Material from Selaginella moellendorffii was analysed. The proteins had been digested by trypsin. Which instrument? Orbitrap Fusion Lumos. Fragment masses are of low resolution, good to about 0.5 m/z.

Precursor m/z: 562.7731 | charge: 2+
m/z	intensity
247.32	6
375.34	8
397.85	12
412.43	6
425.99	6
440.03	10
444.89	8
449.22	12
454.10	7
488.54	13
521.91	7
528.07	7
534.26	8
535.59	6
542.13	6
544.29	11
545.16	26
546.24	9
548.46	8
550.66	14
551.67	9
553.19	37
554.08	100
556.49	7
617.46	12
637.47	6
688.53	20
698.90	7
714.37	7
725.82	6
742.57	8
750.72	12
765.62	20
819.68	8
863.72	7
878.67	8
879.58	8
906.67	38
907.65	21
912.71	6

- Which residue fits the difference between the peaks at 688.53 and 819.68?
  Peak-to-peak difference 131.15; matches methionine (M), residue mass 131.04.

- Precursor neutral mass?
  The neutral mass is 1123.532 Da, from (m/z − 1.00728) × 2.

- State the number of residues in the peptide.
  Its length is 10 residues.

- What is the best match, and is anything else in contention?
  AFSMAELEAR
Chance of being right: 99%

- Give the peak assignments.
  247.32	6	?
375.34	8	y3+
397.85	12	?
412.43	6	?
425.99	6	?
440.03	10	?
444.89	8	?
449.22	12	?
454.10	7	y8++
488.54	13	y4+
521.91	7	?
528.07	7	?
534.26	8	?
535.59	6	?
542.13	6	?
544.29	11	?
545.16	26	?
546.24	9	?
548.46	8	?
550.66	14	?
551.67	9	?
553.19	37	?
554.08	100	p-H2O++
556.49	7	?
617.46	12	y5+
637.47	6	b6+
688.53	20	y6+
698.90	7	?
714.37	7	?
725.82	6	?
742.57	8	?
750.72	12	b7+
765.62	20	?
819.68	8	y7+
863.72	7	?
878.67	8	?
879.58	8	b8+
906.67	38	y8+
907.65	21	y8+ iso1
912.71	6	?

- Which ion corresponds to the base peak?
  The peak at m/z 554.08 comes from p-H2O++, that is, the whole peptide after loss of water.

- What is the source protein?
  Clp R domain-containing protein (SELMODRAFT_58255, D8RUG3), residues 9 to 18; it is shared, with other genes numbering 1.